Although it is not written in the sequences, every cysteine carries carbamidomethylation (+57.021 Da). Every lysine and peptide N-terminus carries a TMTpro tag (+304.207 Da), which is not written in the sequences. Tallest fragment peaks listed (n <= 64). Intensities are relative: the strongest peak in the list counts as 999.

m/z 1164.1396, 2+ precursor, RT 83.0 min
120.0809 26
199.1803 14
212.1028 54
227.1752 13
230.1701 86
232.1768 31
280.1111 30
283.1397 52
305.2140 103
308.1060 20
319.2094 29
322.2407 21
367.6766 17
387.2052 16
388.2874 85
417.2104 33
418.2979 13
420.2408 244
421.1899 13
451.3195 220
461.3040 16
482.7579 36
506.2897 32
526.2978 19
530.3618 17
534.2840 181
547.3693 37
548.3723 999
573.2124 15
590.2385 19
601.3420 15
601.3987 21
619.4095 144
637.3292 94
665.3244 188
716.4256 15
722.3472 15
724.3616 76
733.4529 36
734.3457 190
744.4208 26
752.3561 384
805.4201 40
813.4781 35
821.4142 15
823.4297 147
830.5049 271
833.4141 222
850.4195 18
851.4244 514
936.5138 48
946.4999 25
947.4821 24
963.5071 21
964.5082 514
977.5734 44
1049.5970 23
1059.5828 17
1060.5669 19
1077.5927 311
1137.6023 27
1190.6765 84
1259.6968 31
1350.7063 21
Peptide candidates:
  DNMSVILICFPNAPK (confidence 99%)
Modified residues: only the fixed ones
Monoisotopic mass: 2326.2674 Da
Precursor error: -1.2 ppm
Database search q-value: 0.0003
Protein's organism: Rattus norvegicus
Matched peaks: 548.3723 -> y2 | 851.4244 -> b5 | 964.5082 -> b6 | 752.3561 -> b4 | 1077.5927 -> b7 | 830.5049 -> y5 | 420.2408 -> b1 | 833.4141 -> b5-H2O | 451.3195 -> y1 | 734.3457 -> b4-H2O | 665.3244 -> b3 | 534.2840 -> b2 | 823.4297 -> a5 | 619.4095 -> y3 | 305.2140 -> intact tag | 637.3292 -> a3 | 1190.6765 -> b8 | 724.3616 -> a4 | 212.1028 -> internal PN | 283.1397 -> internal PNA | 936.5138 -> a6 | 977.5734 -> y6 | 733.4529 -> y4 | 813.4781 -> y5-NH3 | 506.2897 -> a2 | 280.1111 -> internal CF-CO | 1137.6023 -> y7 | 120.0809 -> Imm-F | 946.4999 -> b6-H2O | 947.4821 -> b6-NH3 | 1049.5970 -> a7 | 601.3987 -> y3-H2O | 1350.7063 -> b9 | 308.1060 -> internal CF | 1060.5669 -> b7-NH3 | 530.3618 -> y2-H2O | 1059.5828 -> b7-H2O | 387.2052 -> internal LIC | 716.4256 -> y4-NH3 | 199.1803 -> internal IL-CO | 227.1752 -> internal IL | 421.1899 -> internal ICF

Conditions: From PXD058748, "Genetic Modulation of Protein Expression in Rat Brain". Organism of origin: Rattus norvegicus. Conditions of this sample: material: whole brain. enzyme=trypsin. Instrument and fragmentation method: Orbitrap Fusion, HCD.